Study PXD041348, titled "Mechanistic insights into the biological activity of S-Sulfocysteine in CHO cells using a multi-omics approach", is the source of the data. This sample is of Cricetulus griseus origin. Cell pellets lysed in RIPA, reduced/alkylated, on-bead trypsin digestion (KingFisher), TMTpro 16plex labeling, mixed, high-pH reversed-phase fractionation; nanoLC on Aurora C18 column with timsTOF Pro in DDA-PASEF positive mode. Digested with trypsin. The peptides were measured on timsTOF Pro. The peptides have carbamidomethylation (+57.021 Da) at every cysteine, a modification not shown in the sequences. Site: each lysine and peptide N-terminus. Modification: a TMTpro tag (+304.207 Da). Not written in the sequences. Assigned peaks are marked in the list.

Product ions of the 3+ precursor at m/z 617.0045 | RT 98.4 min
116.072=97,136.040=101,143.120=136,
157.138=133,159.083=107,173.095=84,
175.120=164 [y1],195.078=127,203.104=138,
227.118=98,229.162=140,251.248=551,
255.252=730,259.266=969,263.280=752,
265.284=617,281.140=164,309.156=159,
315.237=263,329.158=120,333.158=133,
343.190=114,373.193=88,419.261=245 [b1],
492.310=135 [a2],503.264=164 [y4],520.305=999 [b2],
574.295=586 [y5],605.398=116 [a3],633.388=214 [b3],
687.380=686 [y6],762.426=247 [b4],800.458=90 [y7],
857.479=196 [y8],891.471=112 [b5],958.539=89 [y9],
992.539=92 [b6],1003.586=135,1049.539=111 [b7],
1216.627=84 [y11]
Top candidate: NTIEETGILAEQAR, 99%
Calculated monoisotopic mass: 1847.9913 Da | Explained intensity: 42% | Cleavages seen: 11 of 13 | Residues the ladder does not order: E11-A13